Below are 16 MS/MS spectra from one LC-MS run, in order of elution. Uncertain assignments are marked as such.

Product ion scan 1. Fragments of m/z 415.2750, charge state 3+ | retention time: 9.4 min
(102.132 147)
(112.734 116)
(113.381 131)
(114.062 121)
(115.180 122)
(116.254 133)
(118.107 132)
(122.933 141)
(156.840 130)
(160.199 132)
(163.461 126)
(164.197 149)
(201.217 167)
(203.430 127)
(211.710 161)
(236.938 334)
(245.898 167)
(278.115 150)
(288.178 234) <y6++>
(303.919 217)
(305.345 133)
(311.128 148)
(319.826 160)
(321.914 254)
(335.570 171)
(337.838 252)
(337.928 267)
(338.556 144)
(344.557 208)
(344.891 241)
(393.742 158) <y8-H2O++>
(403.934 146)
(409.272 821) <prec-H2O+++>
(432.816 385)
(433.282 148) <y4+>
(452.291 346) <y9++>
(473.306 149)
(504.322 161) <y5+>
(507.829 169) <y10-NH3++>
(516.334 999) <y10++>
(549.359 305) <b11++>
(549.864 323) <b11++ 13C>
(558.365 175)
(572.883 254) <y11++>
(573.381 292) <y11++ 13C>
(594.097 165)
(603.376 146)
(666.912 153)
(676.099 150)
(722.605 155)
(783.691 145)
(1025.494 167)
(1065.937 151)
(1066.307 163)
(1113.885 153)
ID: VLKVTKAAGTKK - 95%
Modified residues: none | Bond coverage: 7 of 11

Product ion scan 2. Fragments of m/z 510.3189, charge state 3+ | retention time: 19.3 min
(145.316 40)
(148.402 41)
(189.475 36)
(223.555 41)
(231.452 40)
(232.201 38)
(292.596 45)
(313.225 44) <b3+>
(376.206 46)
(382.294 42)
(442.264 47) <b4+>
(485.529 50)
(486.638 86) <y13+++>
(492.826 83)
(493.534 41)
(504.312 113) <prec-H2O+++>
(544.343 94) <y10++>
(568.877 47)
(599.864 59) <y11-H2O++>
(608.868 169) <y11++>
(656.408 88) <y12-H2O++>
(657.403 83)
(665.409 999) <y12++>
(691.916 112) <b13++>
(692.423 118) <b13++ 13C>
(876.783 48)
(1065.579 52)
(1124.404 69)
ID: AKLEKAKAKELATK - 90%
Modified residues: none | Bond coverage: 5 of 13

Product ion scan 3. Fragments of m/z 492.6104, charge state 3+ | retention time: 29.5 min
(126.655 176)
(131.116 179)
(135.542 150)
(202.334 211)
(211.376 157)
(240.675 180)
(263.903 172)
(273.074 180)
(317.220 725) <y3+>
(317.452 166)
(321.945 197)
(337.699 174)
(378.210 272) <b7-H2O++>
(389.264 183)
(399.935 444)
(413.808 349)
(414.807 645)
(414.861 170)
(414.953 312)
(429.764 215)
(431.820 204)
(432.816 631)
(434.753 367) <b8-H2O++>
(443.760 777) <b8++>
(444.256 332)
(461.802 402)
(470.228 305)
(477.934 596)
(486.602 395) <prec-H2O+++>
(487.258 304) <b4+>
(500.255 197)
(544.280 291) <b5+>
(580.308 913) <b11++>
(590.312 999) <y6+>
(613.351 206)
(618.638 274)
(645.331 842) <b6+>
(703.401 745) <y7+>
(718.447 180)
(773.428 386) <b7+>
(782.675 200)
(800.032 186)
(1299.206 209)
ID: TRTQGTKIASDGLK - 90%
Modified residues: none | Bond coverage: 6 of 13

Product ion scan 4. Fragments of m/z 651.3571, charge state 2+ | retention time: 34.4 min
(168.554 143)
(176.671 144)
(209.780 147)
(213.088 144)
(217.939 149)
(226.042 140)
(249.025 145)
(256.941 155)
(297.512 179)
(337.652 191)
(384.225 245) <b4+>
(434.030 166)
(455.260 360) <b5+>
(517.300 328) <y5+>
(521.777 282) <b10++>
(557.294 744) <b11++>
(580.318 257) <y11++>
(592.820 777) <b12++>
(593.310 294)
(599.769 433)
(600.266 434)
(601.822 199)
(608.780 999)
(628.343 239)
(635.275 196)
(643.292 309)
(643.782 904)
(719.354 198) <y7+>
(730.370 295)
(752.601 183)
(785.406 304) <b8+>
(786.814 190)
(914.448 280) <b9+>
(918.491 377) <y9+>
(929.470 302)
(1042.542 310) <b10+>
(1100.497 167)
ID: AALQAKSDEKAAV - 99%
Modified residues: none | Bond coverage: 9 of 12

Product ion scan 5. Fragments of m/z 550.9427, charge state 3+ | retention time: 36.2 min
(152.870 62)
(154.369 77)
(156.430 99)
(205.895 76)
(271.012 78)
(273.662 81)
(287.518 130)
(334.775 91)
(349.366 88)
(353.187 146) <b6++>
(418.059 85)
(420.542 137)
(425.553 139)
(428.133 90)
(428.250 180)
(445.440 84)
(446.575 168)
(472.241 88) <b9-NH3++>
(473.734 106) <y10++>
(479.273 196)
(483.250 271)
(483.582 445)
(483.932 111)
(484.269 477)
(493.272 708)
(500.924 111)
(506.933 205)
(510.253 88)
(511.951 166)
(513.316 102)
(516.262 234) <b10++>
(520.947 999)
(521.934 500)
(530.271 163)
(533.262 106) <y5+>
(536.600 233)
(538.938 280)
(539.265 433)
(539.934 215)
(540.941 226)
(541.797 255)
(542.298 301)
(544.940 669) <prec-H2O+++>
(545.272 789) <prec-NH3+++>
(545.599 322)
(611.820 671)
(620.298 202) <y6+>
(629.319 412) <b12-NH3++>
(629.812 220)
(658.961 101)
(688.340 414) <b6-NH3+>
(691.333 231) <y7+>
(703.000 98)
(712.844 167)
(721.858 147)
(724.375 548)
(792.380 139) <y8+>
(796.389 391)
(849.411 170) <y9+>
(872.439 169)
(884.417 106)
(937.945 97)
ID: RRMFGGPGTASRPSSS - 90%
Modified residues: none | Bond coverage: 6 of 15

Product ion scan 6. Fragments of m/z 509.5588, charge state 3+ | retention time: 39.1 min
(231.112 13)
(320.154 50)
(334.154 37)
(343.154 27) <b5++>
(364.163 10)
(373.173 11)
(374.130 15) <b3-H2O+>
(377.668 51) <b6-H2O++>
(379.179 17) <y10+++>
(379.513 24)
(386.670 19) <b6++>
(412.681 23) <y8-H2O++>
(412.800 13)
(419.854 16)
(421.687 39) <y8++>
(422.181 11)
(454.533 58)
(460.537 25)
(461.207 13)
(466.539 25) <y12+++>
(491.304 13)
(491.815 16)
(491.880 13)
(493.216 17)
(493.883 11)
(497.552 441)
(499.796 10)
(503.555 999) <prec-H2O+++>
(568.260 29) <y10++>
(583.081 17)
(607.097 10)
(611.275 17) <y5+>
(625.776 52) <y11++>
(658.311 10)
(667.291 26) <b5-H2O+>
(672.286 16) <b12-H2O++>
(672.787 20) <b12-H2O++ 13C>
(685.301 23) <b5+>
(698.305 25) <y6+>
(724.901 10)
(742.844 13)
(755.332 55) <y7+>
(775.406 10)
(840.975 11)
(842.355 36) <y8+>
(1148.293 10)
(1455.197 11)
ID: EFDRHSGSDRSSF - 99%
Modified residues: none | Bond coverage: 7 of 12

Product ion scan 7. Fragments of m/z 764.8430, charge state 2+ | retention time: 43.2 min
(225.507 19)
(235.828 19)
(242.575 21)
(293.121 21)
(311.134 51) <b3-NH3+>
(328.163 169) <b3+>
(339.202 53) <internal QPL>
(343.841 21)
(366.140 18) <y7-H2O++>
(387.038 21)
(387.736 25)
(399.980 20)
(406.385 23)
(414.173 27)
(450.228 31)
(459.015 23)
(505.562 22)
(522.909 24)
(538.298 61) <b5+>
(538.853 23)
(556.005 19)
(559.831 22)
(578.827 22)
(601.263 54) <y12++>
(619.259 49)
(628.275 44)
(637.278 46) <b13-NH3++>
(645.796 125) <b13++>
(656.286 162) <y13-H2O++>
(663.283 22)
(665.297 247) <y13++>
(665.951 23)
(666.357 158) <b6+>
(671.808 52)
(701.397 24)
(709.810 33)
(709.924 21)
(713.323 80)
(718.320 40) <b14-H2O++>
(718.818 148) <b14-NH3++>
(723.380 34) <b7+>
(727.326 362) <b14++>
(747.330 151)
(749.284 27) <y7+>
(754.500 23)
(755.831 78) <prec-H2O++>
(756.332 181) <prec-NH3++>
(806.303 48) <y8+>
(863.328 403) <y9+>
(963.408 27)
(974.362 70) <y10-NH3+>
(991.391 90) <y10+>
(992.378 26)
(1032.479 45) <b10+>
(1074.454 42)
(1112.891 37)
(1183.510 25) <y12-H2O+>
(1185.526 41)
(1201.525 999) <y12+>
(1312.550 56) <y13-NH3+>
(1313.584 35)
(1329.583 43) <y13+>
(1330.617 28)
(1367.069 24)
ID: AQQPLQGGDHSGNYG - 99%
Modified residues: none | Bond coverage: 9 of 14

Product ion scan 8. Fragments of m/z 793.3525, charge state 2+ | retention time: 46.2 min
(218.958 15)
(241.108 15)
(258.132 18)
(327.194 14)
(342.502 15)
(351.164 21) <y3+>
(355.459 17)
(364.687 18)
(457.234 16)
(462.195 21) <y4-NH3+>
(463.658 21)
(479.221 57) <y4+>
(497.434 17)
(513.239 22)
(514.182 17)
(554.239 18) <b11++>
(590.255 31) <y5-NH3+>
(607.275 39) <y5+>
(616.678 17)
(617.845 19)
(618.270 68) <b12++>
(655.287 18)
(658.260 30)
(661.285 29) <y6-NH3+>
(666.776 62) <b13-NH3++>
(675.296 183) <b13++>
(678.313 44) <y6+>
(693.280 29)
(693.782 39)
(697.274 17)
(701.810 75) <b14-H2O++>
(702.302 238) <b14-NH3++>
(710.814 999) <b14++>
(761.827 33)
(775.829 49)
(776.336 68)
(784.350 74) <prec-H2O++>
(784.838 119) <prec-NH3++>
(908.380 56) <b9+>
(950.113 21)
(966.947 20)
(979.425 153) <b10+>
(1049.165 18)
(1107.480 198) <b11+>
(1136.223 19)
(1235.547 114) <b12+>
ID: AANAAQHDEAQQNAF - 90%
Modified residues: none | Bond coverage: 6 of 14

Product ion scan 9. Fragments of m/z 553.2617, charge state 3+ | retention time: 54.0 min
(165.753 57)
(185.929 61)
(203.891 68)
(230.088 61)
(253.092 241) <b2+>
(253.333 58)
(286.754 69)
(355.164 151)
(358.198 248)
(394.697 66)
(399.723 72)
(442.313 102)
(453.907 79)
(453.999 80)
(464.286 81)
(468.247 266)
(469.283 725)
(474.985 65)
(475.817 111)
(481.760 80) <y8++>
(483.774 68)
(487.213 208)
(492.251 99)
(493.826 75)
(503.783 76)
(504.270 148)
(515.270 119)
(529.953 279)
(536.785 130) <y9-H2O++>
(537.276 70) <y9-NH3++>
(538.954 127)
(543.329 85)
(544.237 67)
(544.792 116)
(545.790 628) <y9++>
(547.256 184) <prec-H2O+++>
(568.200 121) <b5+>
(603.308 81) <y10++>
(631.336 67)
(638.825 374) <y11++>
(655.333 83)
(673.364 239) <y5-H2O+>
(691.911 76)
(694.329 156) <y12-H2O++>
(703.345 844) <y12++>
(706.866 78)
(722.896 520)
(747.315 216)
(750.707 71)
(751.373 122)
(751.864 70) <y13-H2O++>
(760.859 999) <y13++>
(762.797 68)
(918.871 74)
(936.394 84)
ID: HDEADQSALQRMTR - 90%
Modified residues: none | Bond coverage: 6 of 13

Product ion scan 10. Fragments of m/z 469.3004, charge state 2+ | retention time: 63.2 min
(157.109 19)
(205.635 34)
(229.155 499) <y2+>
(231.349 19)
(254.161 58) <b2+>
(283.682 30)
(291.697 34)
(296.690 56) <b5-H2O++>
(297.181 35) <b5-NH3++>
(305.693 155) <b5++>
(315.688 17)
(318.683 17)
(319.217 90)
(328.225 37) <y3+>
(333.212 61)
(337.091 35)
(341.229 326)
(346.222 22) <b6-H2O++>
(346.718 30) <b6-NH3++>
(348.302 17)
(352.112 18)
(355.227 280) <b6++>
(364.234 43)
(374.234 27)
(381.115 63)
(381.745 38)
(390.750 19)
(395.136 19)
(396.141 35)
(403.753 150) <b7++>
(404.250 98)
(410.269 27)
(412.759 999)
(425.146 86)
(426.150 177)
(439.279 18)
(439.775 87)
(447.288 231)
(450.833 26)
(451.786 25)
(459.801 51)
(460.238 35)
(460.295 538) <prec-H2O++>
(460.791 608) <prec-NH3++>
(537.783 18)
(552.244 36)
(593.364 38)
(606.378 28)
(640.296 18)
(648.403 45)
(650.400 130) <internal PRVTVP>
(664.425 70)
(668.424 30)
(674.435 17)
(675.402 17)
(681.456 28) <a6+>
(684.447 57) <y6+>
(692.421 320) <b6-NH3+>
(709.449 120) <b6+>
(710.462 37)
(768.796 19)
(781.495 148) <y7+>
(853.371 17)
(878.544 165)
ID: RPRVTVPL - 95%
Modified residues: none | Bond coverage: 5 of 7

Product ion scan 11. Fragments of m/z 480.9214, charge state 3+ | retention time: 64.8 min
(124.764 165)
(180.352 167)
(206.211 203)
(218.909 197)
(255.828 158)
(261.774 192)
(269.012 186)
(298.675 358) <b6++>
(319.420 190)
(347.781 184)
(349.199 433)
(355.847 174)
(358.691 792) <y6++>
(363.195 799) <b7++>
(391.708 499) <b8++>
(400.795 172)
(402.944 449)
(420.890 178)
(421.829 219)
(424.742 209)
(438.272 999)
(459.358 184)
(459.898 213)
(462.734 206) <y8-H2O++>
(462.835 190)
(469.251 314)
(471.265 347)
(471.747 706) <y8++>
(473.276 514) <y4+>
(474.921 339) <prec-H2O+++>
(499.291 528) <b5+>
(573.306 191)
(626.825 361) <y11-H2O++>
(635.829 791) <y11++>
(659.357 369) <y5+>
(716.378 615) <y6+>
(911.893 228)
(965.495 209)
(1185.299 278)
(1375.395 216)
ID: GLKEAPEGWQTPK - 99%
Modified residues: none | Bond coverage: 6 of 12

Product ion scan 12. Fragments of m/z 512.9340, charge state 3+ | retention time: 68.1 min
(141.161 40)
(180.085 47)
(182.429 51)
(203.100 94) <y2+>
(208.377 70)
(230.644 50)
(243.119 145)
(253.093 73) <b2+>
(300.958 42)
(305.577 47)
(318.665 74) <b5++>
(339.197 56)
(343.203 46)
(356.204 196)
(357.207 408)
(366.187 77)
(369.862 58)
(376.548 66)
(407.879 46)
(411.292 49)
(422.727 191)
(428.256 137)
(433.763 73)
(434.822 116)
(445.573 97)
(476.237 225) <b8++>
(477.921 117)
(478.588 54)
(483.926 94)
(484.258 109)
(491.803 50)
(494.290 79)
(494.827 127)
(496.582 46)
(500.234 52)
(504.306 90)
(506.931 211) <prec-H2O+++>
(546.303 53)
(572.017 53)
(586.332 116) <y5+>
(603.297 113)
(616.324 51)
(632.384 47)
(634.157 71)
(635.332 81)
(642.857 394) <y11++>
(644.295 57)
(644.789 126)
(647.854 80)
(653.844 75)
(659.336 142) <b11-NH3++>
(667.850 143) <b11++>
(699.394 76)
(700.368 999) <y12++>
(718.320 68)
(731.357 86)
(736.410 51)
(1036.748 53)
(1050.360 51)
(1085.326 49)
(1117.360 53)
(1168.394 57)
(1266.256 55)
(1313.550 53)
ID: HDNLRSLDRNLPS - 90%
Modified residues: none | Bond coverage: 5 of 12

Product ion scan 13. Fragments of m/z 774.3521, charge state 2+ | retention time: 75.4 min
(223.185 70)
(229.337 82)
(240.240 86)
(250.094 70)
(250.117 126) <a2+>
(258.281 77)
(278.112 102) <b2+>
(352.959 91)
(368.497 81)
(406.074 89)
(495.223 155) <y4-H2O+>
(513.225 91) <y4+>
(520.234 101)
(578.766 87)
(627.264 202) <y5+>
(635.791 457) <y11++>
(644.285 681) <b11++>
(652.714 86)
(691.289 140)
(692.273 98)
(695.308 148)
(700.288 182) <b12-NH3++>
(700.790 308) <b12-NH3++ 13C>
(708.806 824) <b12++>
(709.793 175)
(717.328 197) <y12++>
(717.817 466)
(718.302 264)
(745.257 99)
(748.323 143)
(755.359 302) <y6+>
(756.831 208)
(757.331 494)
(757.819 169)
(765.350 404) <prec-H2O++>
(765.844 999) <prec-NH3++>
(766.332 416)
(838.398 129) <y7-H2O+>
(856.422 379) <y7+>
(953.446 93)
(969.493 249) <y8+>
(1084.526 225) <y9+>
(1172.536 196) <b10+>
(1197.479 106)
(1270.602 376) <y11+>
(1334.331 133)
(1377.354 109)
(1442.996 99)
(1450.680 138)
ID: NYGEDLTKNHDEL - 99%
Modified residues: none | Bond coverage: 11 of 12

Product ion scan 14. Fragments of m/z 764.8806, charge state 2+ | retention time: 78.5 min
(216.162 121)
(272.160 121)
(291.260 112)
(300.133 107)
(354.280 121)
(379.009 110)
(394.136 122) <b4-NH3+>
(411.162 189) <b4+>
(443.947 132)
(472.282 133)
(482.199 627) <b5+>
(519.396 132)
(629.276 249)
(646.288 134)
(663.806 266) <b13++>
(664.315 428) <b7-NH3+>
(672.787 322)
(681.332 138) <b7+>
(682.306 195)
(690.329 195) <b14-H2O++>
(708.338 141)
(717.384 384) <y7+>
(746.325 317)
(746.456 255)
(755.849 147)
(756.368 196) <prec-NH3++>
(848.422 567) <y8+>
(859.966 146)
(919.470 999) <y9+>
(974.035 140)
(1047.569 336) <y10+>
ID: (-17.03)-QANNAKAMSARAEAI - 90%
Modified residues: cyclisation to pyroglutamate on the N-terminus | Bond coverage: 6 of 14

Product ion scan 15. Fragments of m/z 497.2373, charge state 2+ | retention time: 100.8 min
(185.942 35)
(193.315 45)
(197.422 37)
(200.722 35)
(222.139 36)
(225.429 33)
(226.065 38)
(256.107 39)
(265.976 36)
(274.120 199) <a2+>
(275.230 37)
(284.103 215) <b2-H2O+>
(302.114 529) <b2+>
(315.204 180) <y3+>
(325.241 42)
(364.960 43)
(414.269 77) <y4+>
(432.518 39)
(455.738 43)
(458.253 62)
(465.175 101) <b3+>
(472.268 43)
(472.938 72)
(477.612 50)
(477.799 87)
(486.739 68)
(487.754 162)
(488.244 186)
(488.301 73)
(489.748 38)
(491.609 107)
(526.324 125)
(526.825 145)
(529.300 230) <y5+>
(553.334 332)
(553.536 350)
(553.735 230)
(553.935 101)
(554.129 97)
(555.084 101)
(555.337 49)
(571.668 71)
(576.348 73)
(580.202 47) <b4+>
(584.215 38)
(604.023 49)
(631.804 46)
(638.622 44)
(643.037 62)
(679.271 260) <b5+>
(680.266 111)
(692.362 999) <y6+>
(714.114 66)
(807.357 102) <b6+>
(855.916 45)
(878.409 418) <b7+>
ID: DWYDVKAP - 99%
Modified residues: none | Bond coverage: 6 of 7

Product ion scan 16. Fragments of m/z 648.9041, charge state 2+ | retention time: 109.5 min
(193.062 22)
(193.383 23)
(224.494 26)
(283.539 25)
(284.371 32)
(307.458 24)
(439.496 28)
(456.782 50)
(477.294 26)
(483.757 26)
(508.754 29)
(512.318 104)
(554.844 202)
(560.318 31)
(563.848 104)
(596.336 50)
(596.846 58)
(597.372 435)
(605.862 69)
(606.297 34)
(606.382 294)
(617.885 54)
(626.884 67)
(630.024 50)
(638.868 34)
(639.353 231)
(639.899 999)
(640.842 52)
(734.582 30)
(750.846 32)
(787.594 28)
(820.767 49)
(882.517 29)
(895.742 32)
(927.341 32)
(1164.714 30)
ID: unassigned

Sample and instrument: Source organism: Homo sapiens. Sample details: material: peripheral blood mononuclear cells; clinical group: acute myeloid leukemia; extract: HLA-bound peptides (immunoprecipitation). The peptides went into the measurement without being digested by a protease. Acquired with CID fragmentation.